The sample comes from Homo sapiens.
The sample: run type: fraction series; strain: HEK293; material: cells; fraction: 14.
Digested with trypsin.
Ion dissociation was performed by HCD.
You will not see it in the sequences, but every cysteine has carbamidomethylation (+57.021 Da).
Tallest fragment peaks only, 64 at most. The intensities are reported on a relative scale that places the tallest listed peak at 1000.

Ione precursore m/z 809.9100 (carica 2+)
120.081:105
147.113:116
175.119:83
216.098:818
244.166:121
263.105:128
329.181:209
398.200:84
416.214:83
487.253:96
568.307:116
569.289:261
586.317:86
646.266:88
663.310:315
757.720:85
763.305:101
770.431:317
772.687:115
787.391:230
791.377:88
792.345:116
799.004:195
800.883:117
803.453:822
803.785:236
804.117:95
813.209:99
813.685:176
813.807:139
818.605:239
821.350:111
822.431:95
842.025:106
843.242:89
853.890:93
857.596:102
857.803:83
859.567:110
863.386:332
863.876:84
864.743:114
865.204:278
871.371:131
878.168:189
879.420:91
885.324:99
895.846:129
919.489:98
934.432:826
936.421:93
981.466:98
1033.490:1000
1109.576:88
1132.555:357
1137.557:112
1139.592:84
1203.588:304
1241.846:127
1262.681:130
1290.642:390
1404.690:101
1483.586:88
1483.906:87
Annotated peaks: {"147.11": "y1", "663.31": "y5", "792.35": "y6", "863.39": "y7", "934.43": "y8", "1033.49": "y9", "1132.56": "y10", "1203.59": "y11", "1290.64": "y12", "216.10": "b2", "329.18": "b3", "416.21": "b4", "487.25": "b5", "586.32": "b6", "398.20": "b4-H2O", "568.31": "b6-H2O", "569.29": "b6-NH3"}
Likeliest peptide: TNLSAVVAAQ[+0.9840]SNWEK
Conf.: 0.98
Other candidates: none
PTMs: deamidation on Q10
Chemical formula: C70H111N19O25
Calculated monoisotopic mass: 1617.7999 Da
Precursor error: +3.5 ppm
Intensity explained: 46%
Protein match: Signal recognition particle subunit SRP72 (SRP72, O76094)
Location: 149-163
Precursor neutral mass: 1617.805 Da